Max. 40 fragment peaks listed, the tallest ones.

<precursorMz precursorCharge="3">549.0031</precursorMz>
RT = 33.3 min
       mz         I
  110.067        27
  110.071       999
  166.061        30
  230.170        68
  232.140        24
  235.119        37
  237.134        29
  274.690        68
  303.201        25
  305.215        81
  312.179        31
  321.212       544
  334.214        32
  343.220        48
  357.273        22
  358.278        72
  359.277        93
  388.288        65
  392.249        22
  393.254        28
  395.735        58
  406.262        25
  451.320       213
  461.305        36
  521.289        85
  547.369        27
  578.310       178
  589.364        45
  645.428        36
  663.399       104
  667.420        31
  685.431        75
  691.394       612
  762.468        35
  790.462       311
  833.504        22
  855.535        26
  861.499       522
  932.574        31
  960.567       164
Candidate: (+304.21)-TDGLVAVHPK(+304.21)
Chance of being right: 99%
Other candidates: n/a
Mods: a TMTpro tag on the N-terminus and a TMTpro tag on K10
Elemental formula: C62[13C]14H127N15[15N]4O20
Calculated monoisotopic mass: 1643.9856 Da
Bond coverage: 9 of 9
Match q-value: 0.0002
Taxon: Homo sapiens
Precursor neutral mass: 1643.987 Da
Residues whose order the peaks leave open: none
What each peak is: 110.071 is immonium H, 691.394 is b4, 861.499 is b6, 790.462 is b5, 451.320 is y1, 578.310 is b3, 960.567 is b7, 663.399 is a4, 521.289 is b2, 305.215 is whole tag, 685.431 is y3, 274.690 is y2²⁺, 343.220 is y3²⁺, 235.119 is internal HP, 762.468 is a5, 667.420 is y3-H2O, 932.574 is a7, 237.134 is internal VH, 855.535 is y5, 406.262 is b1, 833.504 is a6

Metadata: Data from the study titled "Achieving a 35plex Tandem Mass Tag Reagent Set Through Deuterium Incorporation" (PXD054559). Sample source (organism): Homo sapiens. Conditions of this sample: material: cells. enzyme=trypsin. These are HCD spectra.